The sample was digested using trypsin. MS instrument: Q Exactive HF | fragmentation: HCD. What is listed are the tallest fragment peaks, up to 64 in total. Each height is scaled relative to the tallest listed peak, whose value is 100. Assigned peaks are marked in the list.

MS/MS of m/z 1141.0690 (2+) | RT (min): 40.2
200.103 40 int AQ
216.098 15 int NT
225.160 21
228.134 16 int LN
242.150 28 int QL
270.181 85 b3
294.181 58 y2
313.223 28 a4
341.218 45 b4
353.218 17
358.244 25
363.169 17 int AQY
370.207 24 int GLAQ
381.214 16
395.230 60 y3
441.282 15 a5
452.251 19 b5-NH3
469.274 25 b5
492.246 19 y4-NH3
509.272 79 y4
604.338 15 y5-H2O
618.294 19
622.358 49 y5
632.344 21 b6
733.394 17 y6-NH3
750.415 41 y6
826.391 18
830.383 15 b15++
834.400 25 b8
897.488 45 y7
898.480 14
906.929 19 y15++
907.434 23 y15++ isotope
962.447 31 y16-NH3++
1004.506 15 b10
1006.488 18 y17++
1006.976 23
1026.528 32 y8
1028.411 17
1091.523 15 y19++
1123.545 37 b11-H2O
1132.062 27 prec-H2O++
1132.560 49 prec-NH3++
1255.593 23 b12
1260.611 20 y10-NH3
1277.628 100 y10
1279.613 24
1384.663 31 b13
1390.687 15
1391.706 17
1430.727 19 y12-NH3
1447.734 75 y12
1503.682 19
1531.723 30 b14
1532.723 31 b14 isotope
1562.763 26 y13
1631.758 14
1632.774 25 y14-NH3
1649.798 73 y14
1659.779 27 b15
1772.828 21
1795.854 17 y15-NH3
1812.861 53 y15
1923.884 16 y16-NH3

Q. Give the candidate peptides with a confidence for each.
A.
1. VGLAQYSDGLHNEFQLNTFK [99%]

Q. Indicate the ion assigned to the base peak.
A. Identity of m/z 1277.628: y10 - the last 10 residues (HNEFQLNTFK), charge 1+.

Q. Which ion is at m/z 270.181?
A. m/z: 270.181 | Ion: b3 | Description: the first 3 residues (VGL), charge 1+

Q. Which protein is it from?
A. Collagen type VI alpha 6 chain (COL6A6, A0A4X1UYQ5), residues 67 to 86 (shared; other genes: 8).